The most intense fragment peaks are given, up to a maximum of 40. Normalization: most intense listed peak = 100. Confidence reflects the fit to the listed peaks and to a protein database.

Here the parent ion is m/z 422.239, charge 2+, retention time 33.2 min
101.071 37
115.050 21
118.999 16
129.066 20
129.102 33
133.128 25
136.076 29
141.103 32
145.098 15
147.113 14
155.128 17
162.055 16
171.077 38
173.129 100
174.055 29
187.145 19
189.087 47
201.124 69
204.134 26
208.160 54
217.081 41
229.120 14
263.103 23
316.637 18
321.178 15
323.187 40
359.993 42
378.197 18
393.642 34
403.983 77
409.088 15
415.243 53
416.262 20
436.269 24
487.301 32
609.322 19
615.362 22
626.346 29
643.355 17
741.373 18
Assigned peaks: 155.128: y_1+, 415.243: y_3+, 643.355: y_5+, 201.124: b_2+, 173.129: a_2+, 136.076: Imm-Y
Match: TVEVPYK[+8.0142]
Est. probability: 50%
Other possibilities: DLQAGLAR (10%); something unlisted (40%)
The fragments do not clearly separate these candidates.
Precursor neutral mass: 842.463 Da

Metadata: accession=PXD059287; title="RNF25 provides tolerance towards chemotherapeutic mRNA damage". The specimen is from Homo sapiens. Conditions of this sample: strain: HAP1; material: cells; dose: 5 µM; time: 4 hours; extract: diGly (ubiquitin remnant) peptide enrichment. The digesting enzyme was trypsin. Spectra from Q Exactive Plus, fragmentation method HCD.